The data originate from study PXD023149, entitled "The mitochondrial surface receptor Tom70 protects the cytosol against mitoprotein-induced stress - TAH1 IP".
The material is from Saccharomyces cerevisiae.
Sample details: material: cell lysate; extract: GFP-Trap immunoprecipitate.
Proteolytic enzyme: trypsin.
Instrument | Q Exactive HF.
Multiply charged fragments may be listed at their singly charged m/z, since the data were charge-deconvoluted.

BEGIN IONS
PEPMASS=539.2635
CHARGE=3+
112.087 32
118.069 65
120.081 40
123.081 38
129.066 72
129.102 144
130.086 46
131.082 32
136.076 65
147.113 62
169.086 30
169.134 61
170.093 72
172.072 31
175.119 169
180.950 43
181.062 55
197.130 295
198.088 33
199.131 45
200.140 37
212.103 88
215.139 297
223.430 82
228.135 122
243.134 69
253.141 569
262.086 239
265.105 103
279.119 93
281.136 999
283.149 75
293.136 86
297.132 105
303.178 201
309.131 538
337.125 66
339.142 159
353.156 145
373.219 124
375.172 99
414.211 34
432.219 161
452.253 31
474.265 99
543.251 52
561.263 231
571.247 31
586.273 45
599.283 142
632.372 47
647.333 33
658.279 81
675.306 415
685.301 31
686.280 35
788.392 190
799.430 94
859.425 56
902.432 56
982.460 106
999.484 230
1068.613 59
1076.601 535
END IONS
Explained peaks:
Imm-R-NH3 112.087
y1 175.119
internal LN-CO 200.140
internal PN 212.103
a2 215.139
internal LN 228.135
b2 243.134
internal NM[Oxidation] 262.086
y4 2+ 281.136
y2 303.178
internal LNM[Oxidation] 375.172
y3-H2O 414.211
y3 432.219
b4-H2O 452.253
y4-H2O 543.251
y4 561.263
b5-H2O 599.283
y5-NH3 658.279
y5 675.306
y6 788.392
y7 902.432
y8-NH3 982.460
y8 999.484
Proposed sequence: EILNM[Oxidation]PNLNEEQR (near certain, 99%)
Modified residues: oxidation on M5
Elemental formula: C66H110N20O25S
Monoisotopic mass: 1614.7672 Da
Intensity explained: 48%
Cleavages seen: 9 of 12
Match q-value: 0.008
Precursor neutral mass: 1614.769 Da
Order not shown by the fragments: E1-I2, L3-M5